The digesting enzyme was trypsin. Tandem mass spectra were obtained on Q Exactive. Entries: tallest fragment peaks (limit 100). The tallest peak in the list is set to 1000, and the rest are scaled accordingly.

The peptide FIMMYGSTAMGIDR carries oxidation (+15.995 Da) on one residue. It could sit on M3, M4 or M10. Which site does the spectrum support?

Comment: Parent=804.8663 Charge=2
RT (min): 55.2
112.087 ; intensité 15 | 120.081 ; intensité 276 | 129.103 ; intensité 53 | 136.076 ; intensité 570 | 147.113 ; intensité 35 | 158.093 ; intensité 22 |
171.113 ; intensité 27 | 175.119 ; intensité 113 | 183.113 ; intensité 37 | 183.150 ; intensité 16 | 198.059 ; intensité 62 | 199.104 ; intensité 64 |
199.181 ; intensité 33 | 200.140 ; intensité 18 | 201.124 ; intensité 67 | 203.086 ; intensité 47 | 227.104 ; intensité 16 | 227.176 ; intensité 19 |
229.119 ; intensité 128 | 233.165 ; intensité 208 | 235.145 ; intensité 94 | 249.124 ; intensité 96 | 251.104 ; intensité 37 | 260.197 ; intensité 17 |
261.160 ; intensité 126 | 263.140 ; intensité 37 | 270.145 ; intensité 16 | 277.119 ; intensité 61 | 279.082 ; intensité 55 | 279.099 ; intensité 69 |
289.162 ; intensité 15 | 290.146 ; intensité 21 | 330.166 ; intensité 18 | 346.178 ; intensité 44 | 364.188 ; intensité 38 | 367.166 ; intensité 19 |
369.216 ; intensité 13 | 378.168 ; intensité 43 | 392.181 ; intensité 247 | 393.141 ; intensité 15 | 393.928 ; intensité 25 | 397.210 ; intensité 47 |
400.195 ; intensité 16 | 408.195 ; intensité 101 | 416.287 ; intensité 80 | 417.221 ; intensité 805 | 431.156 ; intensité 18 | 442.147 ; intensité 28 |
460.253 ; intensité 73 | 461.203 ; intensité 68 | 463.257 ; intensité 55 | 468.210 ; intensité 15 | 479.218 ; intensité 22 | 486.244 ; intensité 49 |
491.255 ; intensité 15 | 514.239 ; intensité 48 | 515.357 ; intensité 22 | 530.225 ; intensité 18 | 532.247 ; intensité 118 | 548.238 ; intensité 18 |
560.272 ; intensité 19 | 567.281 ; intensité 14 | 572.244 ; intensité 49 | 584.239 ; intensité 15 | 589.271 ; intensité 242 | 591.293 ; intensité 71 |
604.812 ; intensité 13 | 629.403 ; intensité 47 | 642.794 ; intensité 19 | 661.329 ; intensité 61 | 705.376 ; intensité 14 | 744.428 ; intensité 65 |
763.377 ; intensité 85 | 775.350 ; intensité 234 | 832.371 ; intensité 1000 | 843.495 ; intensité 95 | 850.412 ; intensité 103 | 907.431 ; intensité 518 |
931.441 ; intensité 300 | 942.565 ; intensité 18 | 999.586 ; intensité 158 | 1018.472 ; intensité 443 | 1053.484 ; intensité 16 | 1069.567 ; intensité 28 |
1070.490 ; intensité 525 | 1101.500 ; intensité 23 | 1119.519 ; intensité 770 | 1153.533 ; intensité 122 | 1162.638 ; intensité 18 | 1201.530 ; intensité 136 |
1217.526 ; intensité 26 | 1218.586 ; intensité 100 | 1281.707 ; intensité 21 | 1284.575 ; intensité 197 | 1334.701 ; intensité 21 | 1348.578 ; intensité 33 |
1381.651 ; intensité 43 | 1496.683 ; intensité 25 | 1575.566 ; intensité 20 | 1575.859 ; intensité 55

The answer is M3, corresponding to FIM[Oxidation]MYGSTAMGIDR. The signal assigned to b3 at 408.195 and y11 at 1201.530 is compatible with M3 and not with M4. The ions y9 at 907.431, y10 at 1070.490 and y11 at 1201.530 fit M3 and not M10.

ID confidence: secure
Interpreted peaks:
- 112.087: imm. R-17
- 120.081: imm. F
- 136.076: imm. Y
- 158.093: y1-17
- 175.119: y1
- 233.165: a2
- 261.160: b2
- 290.146: y2
- 408.195: b3
- 442.147: int. M[Oxidation]MY
- 460.253: y4
- 591.293: y5
- 763.377: y7
- 850.412: y8
- 907.431: y9
- 1070.490: y10
- 1201.530: y11
- 1284.575: y12-64
- 1348.578: y12